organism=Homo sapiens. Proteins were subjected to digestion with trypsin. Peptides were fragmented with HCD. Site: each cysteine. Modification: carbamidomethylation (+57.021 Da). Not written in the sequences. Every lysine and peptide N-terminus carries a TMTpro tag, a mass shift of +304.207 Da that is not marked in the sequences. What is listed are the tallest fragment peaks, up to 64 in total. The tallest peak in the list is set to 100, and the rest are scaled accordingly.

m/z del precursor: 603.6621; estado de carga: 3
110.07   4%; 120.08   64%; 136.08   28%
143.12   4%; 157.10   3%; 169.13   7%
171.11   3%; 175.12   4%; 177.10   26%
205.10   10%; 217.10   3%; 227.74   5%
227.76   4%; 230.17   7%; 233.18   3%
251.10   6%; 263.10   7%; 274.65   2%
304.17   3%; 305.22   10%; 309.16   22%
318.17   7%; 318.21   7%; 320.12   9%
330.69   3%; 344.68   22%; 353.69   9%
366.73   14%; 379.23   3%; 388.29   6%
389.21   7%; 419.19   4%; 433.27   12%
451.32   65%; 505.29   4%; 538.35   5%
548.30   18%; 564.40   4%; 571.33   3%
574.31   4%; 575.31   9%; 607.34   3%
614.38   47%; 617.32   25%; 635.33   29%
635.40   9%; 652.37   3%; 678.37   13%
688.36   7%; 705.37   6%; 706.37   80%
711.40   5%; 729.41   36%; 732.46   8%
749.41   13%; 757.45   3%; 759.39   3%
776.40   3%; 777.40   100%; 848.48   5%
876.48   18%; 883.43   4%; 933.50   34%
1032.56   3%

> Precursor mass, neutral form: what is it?
M = (m/z − 1.00728) × 3 = 1807.964 Da.

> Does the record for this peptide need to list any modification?
Nope.

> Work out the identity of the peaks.
F immonium (120.08), Y immonium (136.08), int(AV-28) (143.12), int(VG) (157.10), int(AV) (171.11), int(GF-28) (177.10), int(GF) (205.10), int(FD) (263.10), whole tag (305.22), int(GFD) (320.12), int(VGFD) (419.19), b1 (433.27), y1 (451.32), b2 (548.30), a3 (607.34), y2 (614.38), b3-18 (617.32), b3 (635.33), a4 (678.37), b4-18 (688.36), b4 (706.37), y3-18 (711.40), y3 (729.41), a5 (749.41), b5-18 (759.39), b5 (777.40), a6 (848.48), b6 (876.48), b7 (933.50), y6 (1032.56)

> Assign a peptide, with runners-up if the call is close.
#1 QDSAAVGFDYK [very strong, 99%]

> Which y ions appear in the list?
y1, y2, y3 and y6.

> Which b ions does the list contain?
b1, b2, b3, b4, b5, b6 and b7.

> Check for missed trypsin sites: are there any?
No missed cleavages.